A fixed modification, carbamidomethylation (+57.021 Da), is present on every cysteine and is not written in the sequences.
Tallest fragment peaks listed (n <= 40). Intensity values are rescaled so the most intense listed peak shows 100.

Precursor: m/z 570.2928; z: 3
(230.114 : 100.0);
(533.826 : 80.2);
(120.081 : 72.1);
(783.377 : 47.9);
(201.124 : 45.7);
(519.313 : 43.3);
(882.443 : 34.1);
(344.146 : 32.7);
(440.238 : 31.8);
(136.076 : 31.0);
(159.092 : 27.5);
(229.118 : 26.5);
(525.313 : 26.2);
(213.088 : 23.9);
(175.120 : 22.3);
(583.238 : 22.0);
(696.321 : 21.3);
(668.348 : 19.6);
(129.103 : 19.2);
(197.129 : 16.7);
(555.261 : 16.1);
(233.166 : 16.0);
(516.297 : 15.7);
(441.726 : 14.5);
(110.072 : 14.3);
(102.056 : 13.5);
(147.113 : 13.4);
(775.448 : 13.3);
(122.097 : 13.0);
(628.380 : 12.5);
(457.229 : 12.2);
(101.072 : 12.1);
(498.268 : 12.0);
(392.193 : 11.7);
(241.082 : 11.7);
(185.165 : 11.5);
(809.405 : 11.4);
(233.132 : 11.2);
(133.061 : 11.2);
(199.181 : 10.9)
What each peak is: 175.120 -> y1 +R, 440.238 -> y3 +HQ, 555.261 -> y4 +D, 668.348 -> y5 +L, 783.377 -> y6 +D, 392.193 -> y6++, 882.443 -> y7 +V, 441.726 -> y7++, 498.268 -> y8++ +L, 241.082 -> b2-NH3, 583.238 -> b5-H2O, 696.321 -> b6-H2O, 809.405 -> b7-H2O, 101.072 -> a1, 230.114 -> a2, 201.124 -> internal LD-CO, 229.118 -> internal LD, 344.146 -> internal LDD, 457.229 -> internal LDDL, 102.056 -> immonium E, 110.072 -> immonium H
Assignment: QELDDLLVDLDHQR
Confidence: confident, 99%
Modifications: none
Molecular formula: C72H117N21O27
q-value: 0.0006
From protein: Myosin-9 (MYH9, P35579)

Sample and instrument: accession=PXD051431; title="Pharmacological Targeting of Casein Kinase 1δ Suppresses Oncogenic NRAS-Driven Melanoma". Derived from Homo sapiens. Conditions of this sample: strain: SK-MEL-103; material: cells; treatment: bait: FLAG-S-NRAS Q61R; extract: tandem affinity purification (anti-FLAG then S-protein). The digesting enzyme was trypsin. Run on Q Exactive, fragmented with HCD.